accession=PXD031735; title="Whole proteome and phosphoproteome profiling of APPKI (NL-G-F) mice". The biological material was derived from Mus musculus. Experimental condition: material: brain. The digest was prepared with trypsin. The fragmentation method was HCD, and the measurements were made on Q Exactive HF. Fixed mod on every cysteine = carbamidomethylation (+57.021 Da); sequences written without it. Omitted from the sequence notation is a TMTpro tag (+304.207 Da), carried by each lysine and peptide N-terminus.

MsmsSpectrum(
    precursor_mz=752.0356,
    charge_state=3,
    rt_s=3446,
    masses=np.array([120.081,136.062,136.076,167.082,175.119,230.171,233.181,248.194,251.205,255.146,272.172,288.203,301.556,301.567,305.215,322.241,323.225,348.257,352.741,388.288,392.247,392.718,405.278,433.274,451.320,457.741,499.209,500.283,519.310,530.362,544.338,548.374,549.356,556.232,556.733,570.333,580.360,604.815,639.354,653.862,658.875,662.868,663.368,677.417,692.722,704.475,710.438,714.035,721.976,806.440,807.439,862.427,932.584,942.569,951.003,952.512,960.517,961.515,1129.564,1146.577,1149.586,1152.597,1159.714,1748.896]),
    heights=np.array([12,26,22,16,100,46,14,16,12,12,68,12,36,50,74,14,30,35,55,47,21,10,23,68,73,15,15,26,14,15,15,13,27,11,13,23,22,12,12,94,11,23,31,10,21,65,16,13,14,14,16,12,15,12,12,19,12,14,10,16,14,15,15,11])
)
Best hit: QHS(+79.97)Y(+79.97)DNILDKPR 99%
Molecular formula: C80[13C]14H152N22[15N]4O33P2 | Precursor error: +0.4 ppm | Matched intensity: 38%
Peaks accounted for: 136.076 imm Y, 175.119 y1, 255.146 y2-NH3, 272.172 y2, 305.215 intact tag, 352.741 y3^2, 405.278 a1, 433.274 b1, 499.209 b5-H3PO4^2, 556.232 b6-H3PO4^2, 556.733 b6-H3PO4^2 iso1, 570.333 b2, 580.360 y7^2, 639.354 b3-H3PO4, 704.475 y3, 862.427 y11-H3PO4^2, 932.584 y5, 1159.714 y7